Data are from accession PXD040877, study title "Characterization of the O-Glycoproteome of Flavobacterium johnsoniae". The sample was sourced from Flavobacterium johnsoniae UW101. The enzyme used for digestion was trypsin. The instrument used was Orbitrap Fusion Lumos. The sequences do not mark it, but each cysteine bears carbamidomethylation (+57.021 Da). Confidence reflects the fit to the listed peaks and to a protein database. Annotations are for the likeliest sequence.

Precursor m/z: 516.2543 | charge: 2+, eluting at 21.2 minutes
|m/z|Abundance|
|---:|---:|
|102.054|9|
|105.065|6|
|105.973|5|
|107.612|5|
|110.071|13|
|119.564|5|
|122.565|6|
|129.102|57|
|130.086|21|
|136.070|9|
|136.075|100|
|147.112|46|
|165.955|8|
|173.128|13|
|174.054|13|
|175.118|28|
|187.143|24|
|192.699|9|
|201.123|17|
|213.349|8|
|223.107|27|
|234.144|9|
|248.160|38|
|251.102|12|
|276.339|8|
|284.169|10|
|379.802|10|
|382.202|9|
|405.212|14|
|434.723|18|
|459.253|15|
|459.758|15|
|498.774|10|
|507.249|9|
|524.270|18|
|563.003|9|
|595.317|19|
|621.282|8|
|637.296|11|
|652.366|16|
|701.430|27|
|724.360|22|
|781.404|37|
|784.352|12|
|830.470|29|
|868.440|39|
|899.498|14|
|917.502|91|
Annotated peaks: 147.112 [y1 +K], 248.160 [y2 +T], 524.270 [y4 +FE], 652.366 [y5 +K], 781.404 [y6 +E], 868.440 [y7 +S], 434.723 [y7 2+], 251.102 [b2 +YS], 784.352 [b6], 129.102 [y1-H2O], 130.086 [y1-NH3], 382.202 [y6-H2O 2+], 637.296 [b5-H2O], 223.107 [a2], 507.249 [parent-H2O 2+], 405.212 [internal EKF], 102.054 [immonium E], 136.075 [immonium Y]
Top hit: YSEKFETK (99%)
Calculated monoisotopic mass: 1030.4971 Da; Matched intensity: 52%; Bond coverage: 6 of 7; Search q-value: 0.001; Measured neutral mass: 1030.494 Da; Stretches of unproven order: F5-E6